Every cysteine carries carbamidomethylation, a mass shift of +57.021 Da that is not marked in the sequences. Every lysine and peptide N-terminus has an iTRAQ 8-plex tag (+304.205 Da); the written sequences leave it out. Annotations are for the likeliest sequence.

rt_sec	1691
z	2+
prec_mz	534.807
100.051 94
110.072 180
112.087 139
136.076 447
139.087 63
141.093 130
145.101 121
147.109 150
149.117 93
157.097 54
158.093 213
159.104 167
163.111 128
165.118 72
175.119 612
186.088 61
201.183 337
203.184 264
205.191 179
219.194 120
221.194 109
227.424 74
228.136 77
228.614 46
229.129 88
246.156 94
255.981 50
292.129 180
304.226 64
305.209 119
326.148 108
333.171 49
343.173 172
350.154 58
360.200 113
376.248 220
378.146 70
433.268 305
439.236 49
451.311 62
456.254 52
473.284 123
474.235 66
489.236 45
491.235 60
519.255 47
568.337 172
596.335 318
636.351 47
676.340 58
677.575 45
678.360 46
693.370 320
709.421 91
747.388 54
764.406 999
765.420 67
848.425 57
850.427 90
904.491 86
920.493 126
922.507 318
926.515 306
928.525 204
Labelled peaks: 175.119: y1 +R | 246.156: y2 +A | 360.200: y3 +N | 473.284: y4 +L | 636.351: y5 +Y | 693.370: y6 +G | 376.248: b1 +A | 433.268: b2 +G | 596.335: b3 +Y | 709.421: b4 +L | 158.093: y1-NH3 | 229.129: y2-NH3 | 343.173: y3-NH3 | 456.254: y4-NH3 | 676.340: y6-NH3 | 568.337: a3 | 112.087: imm R-NH3 | 136.076: imm Y
Candidates:
- AGYLNAR [99%]
Modifications: only the fixed ones
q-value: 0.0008
Neutral mass: 1067.599 Da
Residues whose order the peaks leave open: none

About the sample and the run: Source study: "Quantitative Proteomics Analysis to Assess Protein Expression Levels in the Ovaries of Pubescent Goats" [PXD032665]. The sample comes from Capra hircus. The sample: strain: Anhui white goat; material: ovary; itraq mix: prepubertal and pubertal ovaries. Proteolysis was carried out with trypsin. Instrument = Q Exactive HF.